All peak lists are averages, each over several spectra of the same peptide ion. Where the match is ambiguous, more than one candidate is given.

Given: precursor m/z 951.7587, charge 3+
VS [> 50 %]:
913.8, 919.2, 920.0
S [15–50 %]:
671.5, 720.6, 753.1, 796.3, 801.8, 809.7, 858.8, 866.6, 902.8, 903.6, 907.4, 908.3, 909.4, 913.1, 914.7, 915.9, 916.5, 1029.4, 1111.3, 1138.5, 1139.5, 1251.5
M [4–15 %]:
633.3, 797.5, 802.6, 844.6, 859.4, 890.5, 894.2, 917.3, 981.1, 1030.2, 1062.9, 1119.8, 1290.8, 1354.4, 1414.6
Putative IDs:
1. KKHYES(ph)DTELQYLNVEYNQDEK	0.55
2. KKHYESDT(ph)ELQYLNVEYNQDEK	0.30
Labelled peaks under the best match:
m/z 633.3: y(5)
m/z 671.5: b(11)-H3PO4(2+)
m/z 720.6: b(11)(2+)
m/z 753.1: b(12)-H3PO4(2+)
m/z 796.3: y(6)
m/z 797.5: y(6) M+1
m/z 801.8: b(12)(2+)
m/z 809.7: b(13)-H3PO4(2+)
m/z 858.8: b(13)(2+)
m/z 866.6: b(14)-H3PO4(2+) or y(20)(3+)
m/z 915.9: b(14)(2+) or b(15)-H3PO4(2+)
m/z 919.2: precursor-H3PO4(3+)
m/z 1029.4: b(16)(2+)
m/z 1111.3: b(17)(2+)
m/z 1138.5: y(9)
m/z 1139.5: y(9) M+1
m/z 1251.5: y(10)
m/z 1354.4: b(21)(2+) or y(21)-H2O(2+)
m/z 1414.6: y(11)

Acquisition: Sample from Plasmodium falciparum. Dissociation method: CID. Fragment m/z values are accurate only to about 0.5.